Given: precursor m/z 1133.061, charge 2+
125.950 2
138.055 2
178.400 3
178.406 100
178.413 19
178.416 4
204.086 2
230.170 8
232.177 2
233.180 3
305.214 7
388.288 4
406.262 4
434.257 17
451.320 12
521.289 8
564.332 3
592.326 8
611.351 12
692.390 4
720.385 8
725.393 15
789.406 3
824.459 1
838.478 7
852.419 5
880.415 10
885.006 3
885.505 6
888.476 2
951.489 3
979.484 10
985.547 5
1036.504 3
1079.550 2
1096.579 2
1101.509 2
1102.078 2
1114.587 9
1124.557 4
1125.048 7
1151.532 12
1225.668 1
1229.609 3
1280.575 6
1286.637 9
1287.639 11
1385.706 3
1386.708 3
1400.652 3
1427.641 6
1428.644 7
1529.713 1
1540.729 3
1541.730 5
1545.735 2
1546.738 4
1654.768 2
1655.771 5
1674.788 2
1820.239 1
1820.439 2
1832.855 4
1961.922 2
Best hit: [+304.2071]-ESAQC[+57.0215]VGDEFLNC[+57.0215]K[+304.2071]
P(correct): 99%
Formula: C83[13C]14H155N21[15N]4O32S2
Intensity explained: 55%
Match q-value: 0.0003
From protein: Sorting nexin-8 (SNX8, Q9Y5X2)
Residues: 188-201
What each peak is: [(451.320, "y1"), (611.351, "y2"), (725.393, "y3"), (838.478, "y4"), (985.547, "y5"), (1114.587, "y6"), (1229.609, "y7"), (1286.637, "y8"), (1385.706, "y9"), (1545.735, "y10"), (434.257, "b1"), (521.289, "b2"), (592.326, "b3"), (720.385, "b4"), (880.415, "b5"), (979.484, "b6"), (1036.504, "b7"), (1151.532, "b8"), (1280.575, "b9"), (1427.641, "b10"), (1540.729, "b11"), (1654.768, "b12"), (1096.579, "y6-H2O"), (1655.771, "y11-H2O"), (406.262, "a1"), (564.332, "a3"), (692.390, "a4"), (852.419, "a5"), (951.489, "a6"), (1124.557, "precursor-NH3^2"), (305.214, "cleaved tag"), (1287.639, "y8 M+1"), (1386.708, "y9 M+1"), (1428.644, "b10 M+1"), (1541.730, "b11 M+1"), (1546.738, "y10 M+1")]

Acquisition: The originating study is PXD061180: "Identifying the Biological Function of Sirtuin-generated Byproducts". Biological source: Homo sapiens. Recorded for this sample: strain: HCT116; material: cell lysate; extract: soluble fraction after 48-58 °C heat gradient; multiplexed treatments: water control, O-acetyl-ADP-ribose, ADP-ribose, nicotinamide, NAD, AMP (1 mM each). The protein sample was treated with trypsin for digestion. The mass spectrometer used was Orbitrap Fusion Lumos, with HCD as the fragmentation method.